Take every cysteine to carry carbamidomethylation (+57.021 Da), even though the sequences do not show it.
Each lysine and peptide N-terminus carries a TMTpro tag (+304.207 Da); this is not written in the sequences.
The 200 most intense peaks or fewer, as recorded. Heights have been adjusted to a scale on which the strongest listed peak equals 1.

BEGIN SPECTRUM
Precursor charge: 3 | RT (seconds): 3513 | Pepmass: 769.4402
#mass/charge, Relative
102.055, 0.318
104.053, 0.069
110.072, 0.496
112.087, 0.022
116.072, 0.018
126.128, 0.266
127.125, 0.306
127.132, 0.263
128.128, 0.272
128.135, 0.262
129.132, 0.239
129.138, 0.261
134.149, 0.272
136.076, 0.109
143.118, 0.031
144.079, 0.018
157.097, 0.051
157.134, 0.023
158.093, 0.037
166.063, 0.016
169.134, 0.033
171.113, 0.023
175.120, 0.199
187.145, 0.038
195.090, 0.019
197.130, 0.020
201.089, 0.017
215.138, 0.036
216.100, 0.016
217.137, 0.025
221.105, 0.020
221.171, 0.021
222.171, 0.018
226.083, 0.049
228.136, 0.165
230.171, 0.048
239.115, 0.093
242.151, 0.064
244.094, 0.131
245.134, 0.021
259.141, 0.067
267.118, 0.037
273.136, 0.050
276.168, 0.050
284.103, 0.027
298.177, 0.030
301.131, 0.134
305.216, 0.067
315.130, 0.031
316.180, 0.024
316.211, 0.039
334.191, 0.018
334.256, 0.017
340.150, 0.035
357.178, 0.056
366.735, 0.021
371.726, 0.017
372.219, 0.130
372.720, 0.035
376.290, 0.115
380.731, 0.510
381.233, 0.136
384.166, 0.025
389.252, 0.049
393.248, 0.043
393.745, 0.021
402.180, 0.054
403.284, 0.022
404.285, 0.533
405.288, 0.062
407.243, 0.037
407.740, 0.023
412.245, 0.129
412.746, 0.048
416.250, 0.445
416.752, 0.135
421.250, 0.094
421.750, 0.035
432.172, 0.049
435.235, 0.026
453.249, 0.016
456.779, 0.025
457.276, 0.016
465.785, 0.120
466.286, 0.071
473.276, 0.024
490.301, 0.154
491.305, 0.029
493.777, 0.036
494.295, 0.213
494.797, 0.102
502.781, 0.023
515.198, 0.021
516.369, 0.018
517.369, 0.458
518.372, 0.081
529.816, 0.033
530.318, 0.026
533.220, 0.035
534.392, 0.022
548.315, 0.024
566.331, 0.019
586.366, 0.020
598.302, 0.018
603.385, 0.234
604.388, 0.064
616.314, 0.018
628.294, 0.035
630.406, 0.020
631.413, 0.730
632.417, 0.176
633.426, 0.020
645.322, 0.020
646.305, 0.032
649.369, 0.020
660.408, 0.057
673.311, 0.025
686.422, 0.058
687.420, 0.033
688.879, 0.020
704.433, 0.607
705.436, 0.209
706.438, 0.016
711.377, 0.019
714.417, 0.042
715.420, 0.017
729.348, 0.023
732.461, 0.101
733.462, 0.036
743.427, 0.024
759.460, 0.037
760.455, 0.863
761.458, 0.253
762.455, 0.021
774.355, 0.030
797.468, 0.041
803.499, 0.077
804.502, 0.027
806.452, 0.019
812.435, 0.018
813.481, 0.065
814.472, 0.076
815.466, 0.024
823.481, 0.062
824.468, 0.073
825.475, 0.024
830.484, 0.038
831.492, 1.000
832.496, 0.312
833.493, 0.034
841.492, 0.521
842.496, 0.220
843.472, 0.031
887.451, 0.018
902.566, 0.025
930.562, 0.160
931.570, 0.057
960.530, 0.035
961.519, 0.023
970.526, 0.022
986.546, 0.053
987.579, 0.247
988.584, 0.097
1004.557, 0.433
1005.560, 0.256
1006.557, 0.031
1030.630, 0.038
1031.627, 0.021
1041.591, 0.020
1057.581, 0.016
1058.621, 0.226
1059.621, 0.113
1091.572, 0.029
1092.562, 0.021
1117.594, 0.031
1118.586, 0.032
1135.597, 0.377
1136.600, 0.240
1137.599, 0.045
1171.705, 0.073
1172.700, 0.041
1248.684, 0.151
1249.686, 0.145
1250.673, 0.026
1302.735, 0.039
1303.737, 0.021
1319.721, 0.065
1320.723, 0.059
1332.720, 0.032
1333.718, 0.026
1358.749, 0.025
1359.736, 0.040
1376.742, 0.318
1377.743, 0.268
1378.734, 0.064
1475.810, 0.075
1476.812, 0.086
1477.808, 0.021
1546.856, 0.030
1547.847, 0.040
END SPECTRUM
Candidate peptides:
#1 VLNEAVGALMYHTITLTR: 0.99
Modifications: only the fixed ones | Calculated mass: 2305.2789 Da | Mass error: +8.6 ppm | Explained intensity: 82% | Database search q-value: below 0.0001 | Precursor neutral mass: 2305.299 Da
Annotation:
Imm-E 102.06
Imm-M 104.05
Imm-H 110.07
Imm-R-NH3 112.09
tag reporter 126.13
tag reporter 127.13
tag reporter 127.13
tag reporter 128.13
tag reporter 128.14
tag reporter 129.13
tag reporter 129.14
tag reporter 134.15
Imm-Y 136.08
internal-AV-CO 143.12
internal-VG 157.10
y1-NH3 158.09
internal-AV 171.11
y1 175.12
internal-TI-CO 187.15
internal-TI-H2O 197.13
internal-EA 201.09
internal-TI 215.14
internal-NE-CO 216.10
internal-LM-CO 217.14
internal-HT-H2O 221.11
internal-NE-H2O 226.08
internal-LN 228.14
internal-HT 239.12
internal-GAL 242.15
internal-NE 244.09
internal-LM 245.13
y2-NH3 259.14
internal-YH-CO 273.14
y2 276.17
internal-YH 301.13
intact tag 305.22
internal-NEA 315.13
internal-LNE 357.18
a1 376.29
internal-YHT-H2O 384.17
y3 389.25
internal-YHT 402.18
b1 404.29
b1 isotope 405.29
y7-H2O^2 412.25
y7-H2O^2 isotope 412.75
y7^2 421.25
y7^2 isotope 421.75
internal-MYH 432.17
internal-HTIT 453.25
y4-NH3 473.28
y4 490.30
y4 isotope 491.31
y8-H2O^2 493.78
y8^2 502.78
b2 517.37
b2 isotope 518.37
internal-MYHT 533.22
y5 603.39
y5 isotope 604.39
b3 631.41
b3 isotope 632.42
y6-H2O 686.42
y6-H2O isotope 687.42
y12^2 688.88
y6 704.43
y6 isotope 705.44
y6 2nd isotope 706.44
a4 732.46
a4 isotope 733.46
b4-NH3 743.43
b4 760.46
b4 isotope 761.46
b4 2nd isotope 762.46
a5 803.50
a5 isotope 804.50
b5-H2O 813.48
b5-NH3 814.47
y7-H2O 823.48
y7-NH3 824.47
y7-NH3 isotope 825.48
b5 831.49
b5 isotope 832.50
b5 2nd isotope 833.49
y7 841.49
y7 isotope 842.50
a6 902.57
b6 930.56
b6 isotope 931.57
y8-H2O 986.55
b7 987.58
b7 isotope 988.58
y8 1004.56
y8 isotope 1005.56
y8 2nd isotope 1006.56
a8 1030.63
a8 isotope 1031.63
b8-NH3 1041.59
b17-H2O^2 1057.58
b8 1058.62
b8 isotope 1059.62
y9-H2O 1117.59
y9 1135.60
y9 isotope 1136.60
y9 2nd isotope 1137.60
b9 1171.71
b9 isotope 1172.70
y10 1248.68
y10 isotope 1249.69
b10 1302.74
b10 isotope 1303.74
y11 1319.72
y11 isotope 1320.72
y12 1376.74
y12 isotope 1377.74
y12 2nd isotope 1378.73
y13 1475.81
y13 isotope 1476.81
y13 2nd isotope 1477.81
y14 1546.86
y14 isotope 1547.85

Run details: This sample is of Mus musculus origin. Chronic restraint stress was used to model depression in mice, and proteins of the medial prefrontal cortex were compared between stressed and control mice by TMT-labelled quantitative proteomics. Differential proteins were analysed for functional enrichment, pointing to synaptic function, autophagy and Wnt2b/beta-catenin signalling. Recorded for this sample: material: medial prefrontal cortex. enzyme=trypsin. The experiment used Orbitrap Fusion Lumos as its mass spectrometer.